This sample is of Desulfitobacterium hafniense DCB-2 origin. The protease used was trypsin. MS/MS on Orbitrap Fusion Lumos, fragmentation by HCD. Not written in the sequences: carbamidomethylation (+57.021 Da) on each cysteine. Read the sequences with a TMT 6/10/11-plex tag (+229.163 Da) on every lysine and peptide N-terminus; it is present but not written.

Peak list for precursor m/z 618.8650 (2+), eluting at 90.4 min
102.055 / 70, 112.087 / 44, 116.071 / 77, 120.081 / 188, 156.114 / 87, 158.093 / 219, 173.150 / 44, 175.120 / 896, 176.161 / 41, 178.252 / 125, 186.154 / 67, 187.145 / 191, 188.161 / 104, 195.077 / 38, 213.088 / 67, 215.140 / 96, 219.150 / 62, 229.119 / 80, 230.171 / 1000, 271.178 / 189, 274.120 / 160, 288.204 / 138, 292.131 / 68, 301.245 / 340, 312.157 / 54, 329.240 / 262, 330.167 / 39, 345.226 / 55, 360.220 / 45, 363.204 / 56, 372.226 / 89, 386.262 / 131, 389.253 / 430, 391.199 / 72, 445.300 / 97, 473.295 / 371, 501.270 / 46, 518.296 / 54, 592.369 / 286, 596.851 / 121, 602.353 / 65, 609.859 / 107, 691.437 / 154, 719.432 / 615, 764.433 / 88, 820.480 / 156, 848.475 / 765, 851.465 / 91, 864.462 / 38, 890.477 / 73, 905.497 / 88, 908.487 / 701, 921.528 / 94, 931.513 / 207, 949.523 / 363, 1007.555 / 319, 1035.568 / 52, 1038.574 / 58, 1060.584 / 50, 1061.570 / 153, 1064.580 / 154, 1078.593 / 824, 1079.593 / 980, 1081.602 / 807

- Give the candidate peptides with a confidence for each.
  VGSFVETLR - very high, 99%

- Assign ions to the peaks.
  102.055	imm(E)
112.087	imm(R-NH3)
120.081	imm(F)
158.093	y1-NH3
175.120	y1
187.145	internal TL-CO
215.140	internal TL
229.119	internal VE
230.171	whole tag
271.178	y2-NH3
274.120	internal GSF-H2O
288.204	y2
292.131	internal GSF
301.245	a1
312.157	internal VET-H2O
329.240	b1
330.167	internal VET
372.226	y3-NH3
386.262	b2
389.253	y3
391.199	internal GSFV
445.300	a3
473.295	b3
501.270	y4-NH3
518.296	y4
602.353	b4-H2O
609.859	precursor-H2O++
691.437	a5
719.432	b5
764.433	y6
820.480	a6
848.475	b6
851.465	y7
890.477	y8-H2O
908.487	y8
921.528	a7
931.513	b7-H2O
949.523	b7